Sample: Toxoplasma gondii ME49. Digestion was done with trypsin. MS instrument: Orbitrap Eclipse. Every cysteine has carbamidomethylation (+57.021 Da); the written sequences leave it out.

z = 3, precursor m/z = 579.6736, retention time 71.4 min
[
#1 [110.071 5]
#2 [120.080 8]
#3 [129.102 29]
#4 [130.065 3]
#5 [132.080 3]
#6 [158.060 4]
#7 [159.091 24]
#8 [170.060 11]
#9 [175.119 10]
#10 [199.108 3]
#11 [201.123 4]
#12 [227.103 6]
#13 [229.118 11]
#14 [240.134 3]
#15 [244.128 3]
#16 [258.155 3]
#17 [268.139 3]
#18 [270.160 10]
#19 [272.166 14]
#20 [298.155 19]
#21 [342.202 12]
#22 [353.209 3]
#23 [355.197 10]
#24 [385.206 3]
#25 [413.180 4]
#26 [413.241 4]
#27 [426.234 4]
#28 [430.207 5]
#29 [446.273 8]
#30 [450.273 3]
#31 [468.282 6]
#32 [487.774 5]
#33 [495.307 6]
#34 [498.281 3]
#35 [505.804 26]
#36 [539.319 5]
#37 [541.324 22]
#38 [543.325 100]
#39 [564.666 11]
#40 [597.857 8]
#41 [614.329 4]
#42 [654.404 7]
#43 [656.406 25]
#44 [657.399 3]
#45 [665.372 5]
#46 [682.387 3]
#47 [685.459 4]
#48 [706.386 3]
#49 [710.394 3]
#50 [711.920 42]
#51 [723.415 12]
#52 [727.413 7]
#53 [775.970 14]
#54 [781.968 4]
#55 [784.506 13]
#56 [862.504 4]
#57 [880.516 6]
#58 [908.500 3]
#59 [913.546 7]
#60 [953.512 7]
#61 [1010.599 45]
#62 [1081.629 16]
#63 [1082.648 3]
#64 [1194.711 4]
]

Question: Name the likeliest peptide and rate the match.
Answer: WKDLIAPEKLPGLTR (99%)

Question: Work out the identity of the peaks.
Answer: {"y1": 175.119, "y4": 446.273, "y5": 543.325, "y5++": 272.166, "y6": 656.406, "y7": 784.506, "y8": 913.546, "y9": 1010.599, "y9++": 505.804, "y10": 1081.629, "y10++": 541.324, "y12++": 654.404, "y13++": 711.920, "y14++": 775.970, "b3": 430.207, "b6": 727.413, "b8": 953.512, "y2-H2O": 258.155, "b2-NH3": 298.155, "b3-NH3": 413.180, "b6-NH3": 710.394, "internal PE-CO": 199.108, "internal DL-CO": 201.123, "internal PE": 227.103, "internal DL": 229.118, "internal KD": 244.128, "internal DLI": 342.202, "internal PEK": 355.197, "internal DLIA": 413.241, "internal APEK": 426.234, "internal PEKL": 468.282, "imm W": 159.091}

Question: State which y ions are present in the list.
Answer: y1, y4, y5, y6, y7, y8, y9, y10, y12, y13 and y14.